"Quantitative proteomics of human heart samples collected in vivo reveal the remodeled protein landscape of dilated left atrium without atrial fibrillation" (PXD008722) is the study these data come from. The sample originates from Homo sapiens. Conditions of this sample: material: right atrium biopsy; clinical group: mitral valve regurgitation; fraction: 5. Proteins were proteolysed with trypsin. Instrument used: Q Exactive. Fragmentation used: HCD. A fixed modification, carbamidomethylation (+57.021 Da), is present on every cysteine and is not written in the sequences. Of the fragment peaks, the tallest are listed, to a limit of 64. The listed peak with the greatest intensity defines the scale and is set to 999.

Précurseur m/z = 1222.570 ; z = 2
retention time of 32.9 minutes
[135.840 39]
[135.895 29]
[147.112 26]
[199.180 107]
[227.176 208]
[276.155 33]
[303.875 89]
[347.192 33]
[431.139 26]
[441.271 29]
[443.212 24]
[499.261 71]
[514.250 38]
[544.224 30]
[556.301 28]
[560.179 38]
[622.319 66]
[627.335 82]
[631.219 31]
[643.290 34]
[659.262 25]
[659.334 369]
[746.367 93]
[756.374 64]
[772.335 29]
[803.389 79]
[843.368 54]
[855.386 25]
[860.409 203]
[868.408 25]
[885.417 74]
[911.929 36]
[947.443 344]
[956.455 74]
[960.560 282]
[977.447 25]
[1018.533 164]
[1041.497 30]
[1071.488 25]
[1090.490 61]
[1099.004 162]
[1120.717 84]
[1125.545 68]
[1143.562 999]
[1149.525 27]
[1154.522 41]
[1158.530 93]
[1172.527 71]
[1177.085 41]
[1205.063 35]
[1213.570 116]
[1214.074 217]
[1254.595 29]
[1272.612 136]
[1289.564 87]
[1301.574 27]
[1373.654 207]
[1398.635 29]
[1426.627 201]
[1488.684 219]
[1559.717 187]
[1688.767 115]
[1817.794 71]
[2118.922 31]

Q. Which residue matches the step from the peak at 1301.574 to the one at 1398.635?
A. The difference is 97.061, which corresponds to proline (P), residue mass 97.053.

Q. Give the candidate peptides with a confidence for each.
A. IIVDDAEEADTEPVSGGSPSQAEK
Confidence in the match: very high, 99%
Runners-up: n/a

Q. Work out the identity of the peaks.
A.
147.112: y(1)
276.155: y(2)
347.192: y(3)
659.334: y(6)
746.367: y(7)
803.389: y(8)
860.409: y(9)
947.443: y(10)
1143.562: y(12)
1272.612: y(13)
1373.654: y(14)
1488.684: y(15)
1559.717: y(16)
1688.767: y(17)
1817.794: y(18)
227.176: b(2)
441.271: b(4)
556.301: b(5)
627.335: b(6)
756.374: b(7)
885.417: b(8)
956.455: b(9)
1071.488: b(10)
1172.527: b(11)
1301.574: b(12)
1398.635: b(13)
1125.545: y(12)-H2O
1254.595: y(13)-H2O
1154.522: b(11)-H2O
199.180: a(2)
1213.570: prec-H2O++
431.139: int DDAE
443.212: int IVDD
1214.074: prec-H2O++ M+1